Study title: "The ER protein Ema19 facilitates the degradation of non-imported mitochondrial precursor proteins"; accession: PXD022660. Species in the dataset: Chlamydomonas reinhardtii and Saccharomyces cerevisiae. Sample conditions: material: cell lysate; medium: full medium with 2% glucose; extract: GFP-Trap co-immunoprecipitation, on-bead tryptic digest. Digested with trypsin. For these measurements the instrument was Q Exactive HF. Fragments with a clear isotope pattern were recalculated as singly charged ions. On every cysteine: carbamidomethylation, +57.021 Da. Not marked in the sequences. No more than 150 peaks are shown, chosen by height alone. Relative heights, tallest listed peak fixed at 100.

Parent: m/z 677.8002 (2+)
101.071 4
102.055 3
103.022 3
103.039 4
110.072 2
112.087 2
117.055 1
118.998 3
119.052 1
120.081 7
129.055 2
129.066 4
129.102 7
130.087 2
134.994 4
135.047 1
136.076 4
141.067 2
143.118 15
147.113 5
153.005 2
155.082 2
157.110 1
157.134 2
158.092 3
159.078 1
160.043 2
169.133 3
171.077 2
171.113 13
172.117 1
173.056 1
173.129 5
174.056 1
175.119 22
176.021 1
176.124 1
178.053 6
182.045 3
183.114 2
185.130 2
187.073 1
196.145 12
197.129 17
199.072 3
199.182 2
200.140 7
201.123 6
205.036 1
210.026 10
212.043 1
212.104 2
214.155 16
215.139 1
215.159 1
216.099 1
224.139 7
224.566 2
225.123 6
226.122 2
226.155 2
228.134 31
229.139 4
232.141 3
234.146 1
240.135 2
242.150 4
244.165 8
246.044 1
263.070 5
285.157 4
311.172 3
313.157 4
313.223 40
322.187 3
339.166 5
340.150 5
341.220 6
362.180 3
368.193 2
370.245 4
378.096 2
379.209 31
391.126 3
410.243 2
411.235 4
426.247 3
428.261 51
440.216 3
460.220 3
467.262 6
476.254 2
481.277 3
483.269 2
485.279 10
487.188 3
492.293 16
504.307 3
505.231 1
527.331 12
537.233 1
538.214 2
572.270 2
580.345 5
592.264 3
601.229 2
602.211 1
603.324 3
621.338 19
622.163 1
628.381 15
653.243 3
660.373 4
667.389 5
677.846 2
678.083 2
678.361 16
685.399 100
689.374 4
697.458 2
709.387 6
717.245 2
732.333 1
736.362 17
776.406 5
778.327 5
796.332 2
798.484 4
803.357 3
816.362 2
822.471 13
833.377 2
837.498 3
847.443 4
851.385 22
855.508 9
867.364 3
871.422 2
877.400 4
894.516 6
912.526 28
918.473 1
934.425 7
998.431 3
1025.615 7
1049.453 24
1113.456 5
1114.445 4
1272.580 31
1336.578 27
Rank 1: QLDM[+15.9949]DDEIGFR, probability 99%
Modifications: oxidation on M4
Molecular formula: C56H87N15O22S
Precursor error: -0.9 ppm
Share of listed intensity explained: 26%
Measured neutral mass: 1353.586 Da
Cleavage: one end was not made by the enzyme
Ion assignments: a(1) at 101.071, immonium E at 102.055, immonium R-NH3 at 112.087, immonium F at 120.081, y(1)-H2O at 157.110, y(1)-NH3 at 158.092, y(1) at 175.119, y(1) isotope at 176.124, a(2) at 214.155, a(2) isotope at 215.159, b(2)-H2O at 224.139, b(2)-NH3 at 225.123, b(2) at 242.150, y(5)(2+) at 311.172, y(2) at 322.187, b(3)-H2O at 339.166, b(3)-NH3 at 340.150, y(3)-NH3 at 362.180, internal DM[+15.9949]D at 378.096, y(3) at 379.209, b(4)-CH4SO at 440.216, b(4)-NH3 at 487.188, y(4) at 492.293, b(5)-H2O at 601.229, b(5)-NH3 at 602.211, y(5)-H2O at 603.324, y(5) at 621.338, b(6)-NH3 at 717.245, y(6) at 736.362, y(7)-H2O at 833.377, y(7) at 851.385, y(8)-CH4SO at 934.425, y(8) at 998.431, y(9)-CH4SO at 1049.453, y(9) at 1113.456